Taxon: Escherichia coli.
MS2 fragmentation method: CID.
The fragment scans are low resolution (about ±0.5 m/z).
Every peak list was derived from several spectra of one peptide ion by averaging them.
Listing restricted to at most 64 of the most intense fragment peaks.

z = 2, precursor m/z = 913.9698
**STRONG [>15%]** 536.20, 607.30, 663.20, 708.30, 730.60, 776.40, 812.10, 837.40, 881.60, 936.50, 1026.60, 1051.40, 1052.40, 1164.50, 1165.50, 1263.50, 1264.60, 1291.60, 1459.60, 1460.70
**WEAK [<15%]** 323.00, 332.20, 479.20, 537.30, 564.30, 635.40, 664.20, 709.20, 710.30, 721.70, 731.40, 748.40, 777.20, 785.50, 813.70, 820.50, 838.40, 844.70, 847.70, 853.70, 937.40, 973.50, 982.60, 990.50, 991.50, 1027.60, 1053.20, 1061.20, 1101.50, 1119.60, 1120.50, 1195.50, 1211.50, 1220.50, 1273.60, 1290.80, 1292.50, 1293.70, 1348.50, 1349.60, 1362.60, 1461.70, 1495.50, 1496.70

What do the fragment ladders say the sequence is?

At charge 2+, a precursor m/z of 913.9698 gives a neutral mass of 1825.925 Da.

y ions read from the C-terminal end; the starting point is water plus a proton (19.018):
y? 332.20: +313.18 = a stretch that the mass alone does not identify
y? 479.20: +147.00 = F
y? 536.20: +57.00 = G
y? 607.30: +71.10 = A
y? 708.30: +101.00 = T
y? 837.40: +129.10 = E
y? 936.50: +99.10 = V
y? 1051.40: +114.90 = D
y? 1164.50: +113.10 = L/I
y? 1263.50: +99.00 = V
y? 1362.60: +99.10 = V
y? 1459.60: +97.00 = P
From: last y ion; to: whole peptide (MH+); difference: 367.33 = a stretch that the mass alone does not identify

Start at 1.007 (a proton) and follow the b series from the N-terminus:
b? 564.30: +563.29 = a stretch that the mass alone does not identify
b? 663.20: +98.90 = V
b? 776.40: +113.20 = L/I
b? 990.50: +214.10 = a gap that could be D + V, or L/I + T
b? 1119.60: +129.10 = E
b? 1220.50: +100.90 = T
b? 1291.60: +71.10 = A
b? 1348.50: +56.90 = G

Combined: [367.33 Da]PVVLDVETAGF[313.18 Da]. These steps give only the mass of each gap. I and L are not distinguished.

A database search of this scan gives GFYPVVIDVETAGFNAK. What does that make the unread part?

GFY weighs 367.153, for the gap of 367.33.
NAK weighs 313.175, for the gap of 313.18.
Peptide mass: 1825.925 Da (calculated).

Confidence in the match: confident
Fragment matches:
  332.20 y3
  479.20 y4
  536.20 y5
  537.30 y5 isotope
  564.30 b5
  607.30 y6
  635.40 a6
  663.20 b6
  664.20 b6 isotope
  708.30 y7
  709.20 y7 isotope
  730.60 y14^2+
  748.40 a7
  776.40 b7
  812.10 y15^2+
  837.40 y8
  838.40 y8 isotope
  936.50 y9
  937.40 y9 isotope
  990.50 b9
  991.50 b9 isotope
  1051.40 y10
  1052.40 y10 isotope
  1101.50 b10-H2O
  1119.60 b10
  1120.50 b10 isotope
  1164.50 y11
  1165.50 y11 isotope
  1220.50 b11
  1263.50 y12
  1264.60 y12 isotope
  1273.60 b12-H2O
  1291.60 b12
  1292.50 b12 isotope
  1348.50 b13
  1349.60 b13 isotope
  1362.60 y13
  1459.60 y14
  1460.70 y14 isotope